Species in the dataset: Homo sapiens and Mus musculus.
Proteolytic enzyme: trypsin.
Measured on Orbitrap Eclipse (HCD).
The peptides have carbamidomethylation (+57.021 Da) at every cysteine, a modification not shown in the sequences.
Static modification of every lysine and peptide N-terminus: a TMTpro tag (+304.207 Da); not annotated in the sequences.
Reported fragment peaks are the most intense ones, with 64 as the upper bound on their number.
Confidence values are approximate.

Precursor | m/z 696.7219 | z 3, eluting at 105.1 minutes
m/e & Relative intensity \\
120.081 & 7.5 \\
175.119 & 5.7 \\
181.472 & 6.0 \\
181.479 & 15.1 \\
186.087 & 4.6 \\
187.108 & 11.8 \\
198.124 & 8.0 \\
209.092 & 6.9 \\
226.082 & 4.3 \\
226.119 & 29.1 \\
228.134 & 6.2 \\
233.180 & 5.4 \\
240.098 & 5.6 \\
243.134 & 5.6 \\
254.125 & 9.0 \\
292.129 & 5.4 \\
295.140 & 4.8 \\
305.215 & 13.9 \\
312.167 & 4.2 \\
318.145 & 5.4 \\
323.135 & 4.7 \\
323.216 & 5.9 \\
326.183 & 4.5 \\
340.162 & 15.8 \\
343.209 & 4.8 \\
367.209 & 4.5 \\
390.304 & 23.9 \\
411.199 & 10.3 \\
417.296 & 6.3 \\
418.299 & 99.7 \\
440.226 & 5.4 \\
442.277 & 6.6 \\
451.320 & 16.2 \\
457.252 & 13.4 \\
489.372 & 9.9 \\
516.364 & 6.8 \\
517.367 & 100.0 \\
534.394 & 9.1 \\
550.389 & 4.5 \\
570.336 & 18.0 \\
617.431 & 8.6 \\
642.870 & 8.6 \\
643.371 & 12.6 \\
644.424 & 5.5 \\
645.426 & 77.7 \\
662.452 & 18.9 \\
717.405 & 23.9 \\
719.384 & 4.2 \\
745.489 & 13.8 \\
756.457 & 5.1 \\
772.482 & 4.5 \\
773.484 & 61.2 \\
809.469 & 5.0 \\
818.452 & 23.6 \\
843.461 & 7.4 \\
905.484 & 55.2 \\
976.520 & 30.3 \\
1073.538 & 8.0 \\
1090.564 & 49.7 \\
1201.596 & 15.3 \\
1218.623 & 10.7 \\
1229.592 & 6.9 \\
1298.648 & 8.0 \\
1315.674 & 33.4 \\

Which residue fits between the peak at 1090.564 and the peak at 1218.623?
Subtraction gives 128.059, which matches the residue mass of glutamine (Q) (128.059).

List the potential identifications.
LVQQPQNASTFINRPA
Estimated confidence: 0.99

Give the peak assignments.
mz,ion
187.11,y2
343.21,y3
457.25,y4
570.34,y5
717.41,y6
818.45,y7
905.48,y8
976.52,y9
1090.56,y10
1218.62,y11
1315.67,y12
418.30,b1
517.37,b2
645.43,b3
773.48,b4
326.18,y3-NH3
440.23,y4-NH3
1073.54,y10-NH3
1201.60,y11-NH3
1298.65,y12-NH3
756.46,b4-NH3
390.30,a1
489.37,a2
617.43,a3
745.49,a4
186.09,int NA
198.12,int QP-CO
226.12,int QP
228.13,int VQ
340.16,int PQN
411.20,int PQNA
120.08,imm. F
305.22,intact tag